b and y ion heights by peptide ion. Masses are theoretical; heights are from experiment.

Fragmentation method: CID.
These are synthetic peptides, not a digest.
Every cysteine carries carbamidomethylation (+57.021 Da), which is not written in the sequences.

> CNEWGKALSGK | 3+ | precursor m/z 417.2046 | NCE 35
147.113 8 y1
202.629 8 y4²⁺
204.134 10 y2
238.147 8 y5²⁺
275.081 24 b2
291.166 67 y3
302.195 16 y6²⁺
330.706 88 y7²⁺
388.163 14 b6²⁺
404.250 80 y4
423.682 84 b7²⁺
475.287 88 y5
480.224 47 b8²⁺
488.267 55 y9²⁺
523.740 6 b9²⁺
545.288 100 y10²⁺
552.251 22 b10²⁺
590.203 8 b4
603.382 6 y6
647.224 14 b5
660.404 14 y7
775.319 4 b6
846.356 6 b7

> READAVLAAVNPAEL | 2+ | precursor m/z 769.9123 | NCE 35
261.145 1 y2
413.725 3 b8²⁺
429.234 40 y4
449.243 3 b9²⁺
472.215 2 b4
543.252 53 b5
555.799 3 b11²⁺
604.325 6 b12²⁺
639.844 11 b13²⁺
642.346 34 y6
704.365 42 b14²⁺
713.383 40 y7
755.405 20 b7
784.420 16 y8
826.442 59 b8
897.479 45 b9
996.547 100 b10
1067.609 1 y11
1110.590 75 b11
1278.680 8 b13

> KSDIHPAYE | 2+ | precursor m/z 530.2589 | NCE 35
216.134 1 b2
311.124 43 y2
331.161 7 b3
339.682 2 b6²⁺
375.201 25 b7²⁺
382.161 2 y3
444.245 8 b4
456.732 83 b8²⁺
466.211 3 y8²⁺
479.214 100 y4
581.304 89 b5
616.273 10 y5
678.357 2 b6
729.357 12 y6
749.394 48 b7
844.384 5 y7
912.457 8 b8
931.416 29 y8

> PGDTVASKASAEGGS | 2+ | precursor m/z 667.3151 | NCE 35
270.108 36 b3
349.135 5 y4
353.672 12 y8²⁺
371.156 15 b4
397.188 2 y9²⁺
420.173 5 y5
432.707 7 y10²⁺
457.733 1 b10²⁺
470.225 22 b5
482.241 2 y11²⁺
493.251 2 b11²⁺
507.205 7 y6
541.262 21 b6
557.772 20 b12²⁺
578.242 14 y7
586.283 15 b13²⁺
614.794 29 b14²⁺
618.789 6 y14²⁺
628.294 11 b7
706.337 17 y8
756.389 18 b8
793.369 42 y9
827.426 14 b9
864.406 100 y10
914.458 14 b10
963.474 22 y11
985.495 18 b11
1064.522 10 y12
1114.537 9 b12
1171.559 2 b13
1179.549 4 y13
1236.570 4 y14

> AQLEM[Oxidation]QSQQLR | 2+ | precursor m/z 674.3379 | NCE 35
200.103 17 b2
288.203 33 y2
313.187 22 b3
416.262 52 y3
442.230 18 b4
453.727 11 y7²⁺
518.248 6 y8²⁺
544.320 38 y4
574.790 100 y9²⁺
589.265 19 b5
631.352 67 y5
638.819 13 y10²⁺
717.324 22 b6
759.411 50 y6
804.356 17 b7
906.446 79 y7
932.414 24 b8
1035.489 73 y8
1060.473 26 b9
1148.573 62 y9
1173.557 49 b10

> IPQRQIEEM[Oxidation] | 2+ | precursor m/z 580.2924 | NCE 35
166.053 2 y1
295.096 5 y2
424.138 3 y3
433.248 2 b7²⁺
475.224 2 y7²⁺
495.304 3 b4
497.769 10 b8²⁺
523.750 100 y8²⁺
537.222 3 y4
623.362 6 b5
665.281 1 y5
736.446 24 b6
821.382 5 y6
865.489 22 b7
949.441 7 y7
994.532 15 b8
1046.494 3 y8

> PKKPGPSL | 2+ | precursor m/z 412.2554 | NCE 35
219.134 2 y2
226.155 45 b2
303.192 4 b6²⁺
316.187 11 y3
346.708 22 b7²⁺
354.250 19 b3
363.729 13 y7²⁺
373.208 6 y4
451.303 1 b4
470.261 69 y5
508.324 3 b5
598.356 100 y6
605.377 3 b6
726.451 45 y7

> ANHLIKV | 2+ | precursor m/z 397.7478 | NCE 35
118.086 5 y1
186.087 11 b2
246.181 33 y2
305.208 59 y5²⁺
323.146 19 b3
339.208 61 b6²⁺
359.265 18 y3
362.229 13 y6²⁺
436.230 32 b4
472.349 24 y4
549.314 100 b5
609.408 33 y5
677.409 14 b6

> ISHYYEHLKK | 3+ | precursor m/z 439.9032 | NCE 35
147.113 4 y1
201.123 14 b2
263.179 4 y4²⁺
275.208 2 y2
338.182 6 b3
388.292 8 y3
397.179 4 b6²⁺
409.232 6 y6²⁺
465.709 8 b7²⁺
490.764 25 y7²⁺
501.246 4 b4
522.251 6 b8²⁺
525.351 4 y4
559.293 100 y8²⁺
586.298 27 b9²⁺
602.809 84 y9²⁺
793.352 6 b6
817.457 4 y6
980.520 2 y7

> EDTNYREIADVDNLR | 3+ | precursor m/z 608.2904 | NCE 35
245.077 1 b2
288.203 4 y2
308.674 4 y5²⁺
346.124 1 b3
366.188 10 y6²⁺
401.706 15 y7²⁺
402.246 18 y3
454.691 2 b7²⁺
458.248 4 y8²⁺
460.167 1 b4
511.233 12 b8²⁺
517.273 100 y4
546.751 19 b9²⁺
600.820 19 y10²⁺
616.341 31 y5
623.231 1 b5
653.799 17 b11²⁺
682.352 14 y11²⁺
711.313 2 b12²⁺
731.368 90 y6
739.373 12 y12²⁺
779.332 1 b6
789.897 19 y13²⁺
802.405 78 y7
824.876 1 b14²⁺
908.374 4 b7
915.489 4 y8
1021.458 1 b8

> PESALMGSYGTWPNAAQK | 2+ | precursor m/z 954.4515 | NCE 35
314.135 4 b3
346.208 6 y3
385.172 5 b4
417.246 4 y4
498.256 11 b5
531.289 3 y5
611.796 10 y11²⁺
628.341 100 y6
629.296 40 b6
686.318 5 b7
773.350 6 b8
814.421 34 y7
841.404 3 y16²⁺
905.925 2 y17²⁺
915.468 14 y8
936.413 29 b9
972.490 51 y9
993.435 3 b10
1094.482 7 b11
1135.553 30 y10
1222.585 21 y11
1279.607 72 y12
1280.562 63 b12
1377.614 1 b13
1410.647 38 y13
1491.657 2 b14
1523.731 9 y14
1562.694 5 b15
1594.768 3 y15
1633.732 3 b16
1681.800 3 y16
1761.790 3 b17

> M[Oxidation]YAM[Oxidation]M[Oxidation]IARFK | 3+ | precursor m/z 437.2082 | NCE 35
261.163 4 y4²⁺
294.181 2 y2
311.106 6 b2
317.705 2 y5²⁺
382.143 4 b3
391.223 10 y6²⁺
450.282 1 y3
464.741 30 y7²⁺
500.259 100 y8²⁺
508.722 2 b8²⁺
521.319 10 y4
529.179 2 b4
581.791 23 y9²⁺
582.256 18 b9²⁺
634.404 2 y5
676.214 2 b5

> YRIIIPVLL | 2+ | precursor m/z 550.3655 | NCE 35
245.186 9 y2
378.742 2 b6²⁺
428.276 11 b7²⁺
441.307 38 y4
484.818 100 b8²⁺
659.424 42 b5
855.545 26 b7
968.629 7 b8

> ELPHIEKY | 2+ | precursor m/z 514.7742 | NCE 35
182.081 26 y1
243.134 7 b2
310.176 7 y2
345.184 4 y5²⁺
393.711 100 y6²⁺
424.237 48 b7²⁺
439.219 7 y3
450.253 7 y7²⁺
477.246 4 b4
552.303 7 y4
689.362 4 y5
719.372 7 b6
786.414 52 y6
847.467 22 b7
899.499 4 y7